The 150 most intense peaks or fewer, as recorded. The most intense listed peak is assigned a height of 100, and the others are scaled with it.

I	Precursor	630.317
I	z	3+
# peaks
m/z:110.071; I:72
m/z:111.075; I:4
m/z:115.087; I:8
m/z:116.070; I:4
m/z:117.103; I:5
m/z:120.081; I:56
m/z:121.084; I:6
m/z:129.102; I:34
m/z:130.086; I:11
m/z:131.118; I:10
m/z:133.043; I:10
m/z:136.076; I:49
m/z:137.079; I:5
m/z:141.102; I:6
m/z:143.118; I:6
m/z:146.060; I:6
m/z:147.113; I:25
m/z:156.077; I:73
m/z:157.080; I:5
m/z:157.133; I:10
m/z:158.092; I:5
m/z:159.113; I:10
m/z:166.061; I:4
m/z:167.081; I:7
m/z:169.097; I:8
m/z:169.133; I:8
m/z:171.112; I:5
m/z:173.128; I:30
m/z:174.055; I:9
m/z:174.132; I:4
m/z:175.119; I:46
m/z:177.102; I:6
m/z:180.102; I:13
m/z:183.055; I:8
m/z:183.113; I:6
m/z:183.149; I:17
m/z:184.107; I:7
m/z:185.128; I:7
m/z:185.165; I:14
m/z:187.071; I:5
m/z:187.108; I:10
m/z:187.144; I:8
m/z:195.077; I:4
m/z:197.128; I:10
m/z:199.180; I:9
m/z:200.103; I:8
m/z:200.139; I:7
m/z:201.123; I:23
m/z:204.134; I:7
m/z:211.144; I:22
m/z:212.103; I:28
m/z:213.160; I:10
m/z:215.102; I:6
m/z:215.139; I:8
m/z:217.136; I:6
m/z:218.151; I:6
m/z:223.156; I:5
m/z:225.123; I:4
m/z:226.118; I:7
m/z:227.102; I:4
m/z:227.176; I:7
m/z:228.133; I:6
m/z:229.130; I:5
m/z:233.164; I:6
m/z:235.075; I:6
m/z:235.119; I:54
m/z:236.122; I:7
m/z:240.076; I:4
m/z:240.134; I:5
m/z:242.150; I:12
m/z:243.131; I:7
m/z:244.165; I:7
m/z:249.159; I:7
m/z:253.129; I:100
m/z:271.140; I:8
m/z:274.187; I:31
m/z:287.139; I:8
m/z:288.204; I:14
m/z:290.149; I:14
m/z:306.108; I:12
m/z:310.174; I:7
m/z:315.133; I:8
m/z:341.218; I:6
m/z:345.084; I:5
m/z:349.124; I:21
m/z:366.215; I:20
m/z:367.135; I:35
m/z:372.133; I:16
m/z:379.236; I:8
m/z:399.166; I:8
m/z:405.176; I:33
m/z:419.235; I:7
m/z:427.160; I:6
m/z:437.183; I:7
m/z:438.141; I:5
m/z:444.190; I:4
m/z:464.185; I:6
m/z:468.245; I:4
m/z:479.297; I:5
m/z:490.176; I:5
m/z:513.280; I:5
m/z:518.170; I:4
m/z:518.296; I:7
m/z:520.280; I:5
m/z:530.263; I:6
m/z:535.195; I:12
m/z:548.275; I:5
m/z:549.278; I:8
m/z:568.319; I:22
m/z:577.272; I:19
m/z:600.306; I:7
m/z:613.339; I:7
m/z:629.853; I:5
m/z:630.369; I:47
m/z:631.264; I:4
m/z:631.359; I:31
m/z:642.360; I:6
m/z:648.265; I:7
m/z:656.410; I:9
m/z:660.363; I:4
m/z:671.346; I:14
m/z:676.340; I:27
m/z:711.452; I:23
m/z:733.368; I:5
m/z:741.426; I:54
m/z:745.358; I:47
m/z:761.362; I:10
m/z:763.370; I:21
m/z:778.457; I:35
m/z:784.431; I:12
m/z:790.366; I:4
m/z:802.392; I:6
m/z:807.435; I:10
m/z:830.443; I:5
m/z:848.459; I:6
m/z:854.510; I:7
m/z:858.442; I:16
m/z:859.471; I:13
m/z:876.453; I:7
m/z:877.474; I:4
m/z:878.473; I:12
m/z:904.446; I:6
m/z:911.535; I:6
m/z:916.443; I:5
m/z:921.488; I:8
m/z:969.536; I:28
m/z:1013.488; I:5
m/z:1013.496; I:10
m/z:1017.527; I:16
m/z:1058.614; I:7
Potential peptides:
1. NDHPLVSLPNC[+57.0215]YILPH (confident, 99%)
Modifications: carbamidomethylation on C11
Chemical formula: C85H129N23O24S
Calculated mass: 1887.9302 Da
Bond coverage: 14 of 15
Measured neutral mass: 1887.929 Da
Fragment assignments: imm. H (110.071), imm. H iso1 (111.075), imm. C(cam) (133.043), imm. Y (136.076), imm. Y iso1 (137.079), y(1) (156.077), y(1) iso1 (157.080), y(2)-H2O (235.119), y(2)-H2O iso1 (236.122), y(2) (253.129), b(3)-H2O (349.124), y(3) (366.215), b(3) (367.135), internal-PNC[+57.0215] (372.133), internal-C[+57.0215]YI (437.183), internal-NC[+57.0215]Y (438.141), b(4) (464.185), y(4) (479.297), internal-PNC[+57.0215]Y (535.195), a(5) (549.278), b(5) (577.272), y(5) (642.360), b(6) (676.340), b(7)-H2O (745.358), internal-PNC[+57.0215]YIL (761.362), b(7) (763.370), y(6) (802.392), y(14)++ (830.443), a(8) (848.459), b(8)-H2O (858.442), b(8) (876.453), y(7) (916.443), y(8) (1013.496)

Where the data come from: Organisms in this study: Spodoptera frugiperda and Trichoplusia ni. The sample: strain: Sf21; material: cells; extract: tryptic peptides, high pH reversed-phase prefractionated; method: MaxQuant Andromeda peak list, HCD FTMS. The sample was digested using trypsin. Charge deconvolution was applied to those fragments whose charge was readable.